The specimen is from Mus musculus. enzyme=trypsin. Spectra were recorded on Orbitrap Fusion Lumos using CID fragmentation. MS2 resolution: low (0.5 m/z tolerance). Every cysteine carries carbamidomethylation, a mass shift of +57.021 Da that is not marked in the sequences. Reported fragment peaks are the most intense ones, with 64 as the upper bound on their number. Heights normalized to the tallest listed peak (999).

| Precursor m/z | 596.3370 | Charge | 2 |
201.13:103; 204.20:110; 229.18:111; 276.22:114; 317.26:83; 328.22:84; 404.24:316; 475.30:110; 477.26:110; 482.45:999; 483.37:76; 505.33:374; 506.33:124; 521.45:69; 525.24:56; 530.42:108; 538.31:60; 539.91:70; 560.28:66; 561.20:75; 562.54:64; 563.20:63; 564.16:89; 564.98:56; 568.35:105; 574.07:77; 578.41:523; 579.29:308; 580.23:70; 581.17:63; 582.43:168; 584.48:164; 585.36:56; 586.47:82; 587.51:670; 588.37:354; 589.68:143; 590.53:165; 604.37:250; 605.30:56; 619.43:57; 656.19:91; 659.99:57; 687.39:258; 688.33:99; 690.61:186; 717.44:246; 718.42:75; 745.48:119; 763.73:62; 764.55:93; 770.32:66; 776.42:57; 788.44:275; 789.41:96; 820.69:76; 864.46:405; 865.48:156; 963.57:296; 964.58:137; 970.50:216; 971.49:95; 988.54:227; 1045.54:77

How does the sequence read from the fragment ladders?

The precursor sits at m/z 596.3370 with charge 2+, so the neutral mass is 1190.659 Da.

Series: y; read from: C-terminus; start: water plus a proton (19.018):
y2 204.20: +185.18 = perhaps A + N, or G + K/Q (order unknown)
y3 317.26: +113.06 = L/I
y4 404.24: +86.98 = S
y5 505.33: +101.09 = T
y6 604.37: +99.04 = V
y7 717.44: +113.07 = L/I
y8 864.46: +147.02 = tentatively F, or M(+15.99)
y9 963.57: +99.11 = V
The whole peptide (MH+) lies 228.10 above the last y ion, matching perhaps D + L/I, or E + V, or M + P, or N + N (order unknown)

Start at 1.007 (a proton) and follow the b series from the N-terminus:
b2 229.18: +228.17 = perhaps D + L/I, or E + V, or M + P, or N + N (order unknown)
b3 328.22: +99.04 = V
b4 475.30: +147.08 = tentatively F, or M(+15.99)
b6 687.39: +212.09 = perhaps D + P, or L/I + V (order unknown)
b7 788.44: +101.05 = T
b9 988.54: +200.10 = perhaps A + E, or L/I + S, or T + V (order unknown)
b10 1045.54: +57.00 = G
MH+ less water exceeds the last b ion by 128.12, corresponding to K/Q

From these steps alone: <228.17>V<147.08>LVTSLG(K/Q). Each L may be isoleucine.

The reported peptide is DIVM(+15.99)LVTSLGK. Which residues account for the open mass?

- DI: calculated 228.111, observed 228.17
- M(+15.99): calculated 147.035, observed 147.08
The peptide's calculated mass is 1190.658 Da.

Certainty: 99%
Labelled peaks: a2 (201.13) | y2 (204.20) | b2 (229.18) | y3 (317.26) | b3 (328.22) | y4 (404.24) | b4 (475.30) | y9^2 (482.45) | y5 (505.33) | y5+i (506.33) | a5 (560.28) | p-18^2 (587.51) | y6 (604.37) | y6+i (605.30) | b6 (687.39) | b6+i (688.33) | y7 (717.44) | y7+i (718.42) | b7 (788.44) | b7+i (789.41) | y8 (864.46) | y8+i (865.48) | y9 (963.57) | y9+i (964.58) | b9-18 (970.50) | b9-18+i (971.49) | b9 (988.54) | b10 (1045.54)